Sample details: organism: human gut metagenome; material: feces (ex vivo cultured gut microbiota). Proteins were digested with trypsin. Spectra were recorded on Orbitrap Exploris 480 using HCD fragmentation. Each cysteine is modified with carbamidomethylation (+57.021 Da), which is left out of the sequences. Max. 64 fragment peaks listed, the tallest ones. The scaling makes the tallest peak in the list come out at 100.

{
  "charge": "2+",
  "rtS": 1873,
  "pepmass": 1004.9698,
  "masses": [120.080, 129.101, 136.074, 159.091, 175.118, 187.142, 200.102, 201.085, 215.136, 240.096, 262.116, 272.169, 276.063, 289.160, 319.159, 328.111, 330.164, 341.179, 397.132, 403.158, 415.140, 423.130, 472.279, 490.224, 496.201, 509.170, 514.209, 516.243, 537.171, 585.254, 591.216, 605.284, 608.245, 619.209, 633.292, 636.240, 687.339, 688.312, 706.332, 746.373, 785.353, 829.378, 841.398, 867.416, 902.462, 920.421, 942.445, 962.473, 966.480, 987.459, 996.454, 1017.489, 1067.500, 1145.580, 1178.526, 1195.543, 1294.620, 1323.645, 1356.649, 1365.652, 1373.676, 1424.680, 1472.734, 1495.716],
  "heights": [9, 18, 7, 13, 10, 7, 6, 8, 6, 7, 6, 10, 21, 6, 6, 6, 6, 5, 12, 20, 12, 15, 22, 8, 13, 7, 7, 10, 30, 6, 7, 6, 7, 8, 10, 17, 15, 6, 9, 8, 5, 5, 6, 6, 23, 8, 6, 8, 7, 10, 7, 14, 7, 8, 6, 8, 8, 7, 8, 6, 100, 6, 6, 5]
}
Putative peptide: CDFNVPMKDGVITNENR, 99%
Matched intensity: 48%; Bonds covered: 11 of 16; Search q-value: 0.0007
Fragment ions: y1 175.118; y2 289.160; y5 633.292; y6 746.373; y8 902.462; y9 1017.489; y10 1145.580; y12 1373.676; y12^2+ 687.339; y13 1472.734; b2 276.063; b3 423.130; b4 537.171; b5 636.240; y12-17 1356.649; b5-17 619.209; a5 608.245; int. IT-28 187.142; int. IT 215.136; int. FN 262.116; immonium F 120.080